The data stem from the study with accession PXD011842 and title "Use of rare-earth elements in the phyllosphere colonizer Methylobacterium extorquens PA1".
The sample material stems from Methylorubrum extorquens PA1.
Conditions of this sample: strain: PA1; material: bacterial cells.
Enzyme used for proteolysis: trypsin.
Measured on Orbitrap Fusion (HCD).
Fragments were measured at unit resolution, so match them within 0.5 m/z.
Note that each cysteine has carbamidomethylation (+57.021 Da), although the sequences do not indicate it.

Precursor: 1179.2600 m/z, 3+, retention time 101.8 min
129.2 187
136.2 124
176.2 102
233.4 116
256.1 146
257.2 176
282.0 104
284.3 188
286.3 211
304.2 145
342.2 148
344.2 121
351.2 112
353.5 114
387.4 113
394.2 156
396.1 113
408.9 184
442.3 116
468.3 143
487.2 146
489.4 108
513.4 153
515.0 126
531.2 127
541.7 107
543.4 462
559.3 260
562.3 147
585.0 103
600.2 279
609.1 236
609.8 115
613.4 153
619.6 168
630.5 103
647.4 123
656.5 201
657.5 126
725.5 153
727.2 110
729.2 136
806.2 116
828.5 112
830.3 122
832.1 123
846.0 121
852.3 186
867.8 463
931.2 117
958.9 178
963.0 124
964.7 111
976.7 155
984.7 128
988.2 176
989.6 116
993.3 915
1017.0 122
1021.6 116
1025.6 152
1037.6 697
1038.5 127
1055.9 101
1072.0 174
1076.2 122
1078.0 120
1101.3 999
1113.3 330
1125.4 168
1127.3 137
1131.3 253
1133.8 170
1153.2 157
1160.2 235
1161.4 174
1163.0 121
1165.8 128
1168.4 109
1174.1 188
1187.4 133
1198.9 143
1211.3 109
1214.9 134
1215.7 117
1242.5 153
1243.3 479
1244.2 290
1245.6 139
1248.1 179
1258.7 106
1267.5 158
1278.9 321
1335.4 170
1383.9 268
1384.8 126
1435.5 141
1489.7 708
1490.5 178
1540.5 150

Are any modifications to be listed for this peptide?
Negative.

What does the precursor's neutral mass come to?
3534.758 Da, obtained as 3 × (m/z − 1.00728).

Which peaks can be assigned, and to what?
mz,ion
543.4,y10(2+)
1198.9,y11
600.2,y11(2+)
1101.3,y21(2+)
1214.9,y24(2+)
1243.3,y25(2+)
1278.9,y26(2+)
1335.4,y27(2+)
1383.9,y28(2+)
1489.7,y30(2+)
993.3,y30(3+)
286.3,b2
559.3,b5
656.5,b6
1165.8,b12
1113.3,b23(2+)
867.8,y16(2+) or b8
136.2,immonium Y

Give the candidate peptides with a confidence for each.
VWDGTPNPLAGGGLPAPSDAYGMLLGPDAEATLRR, high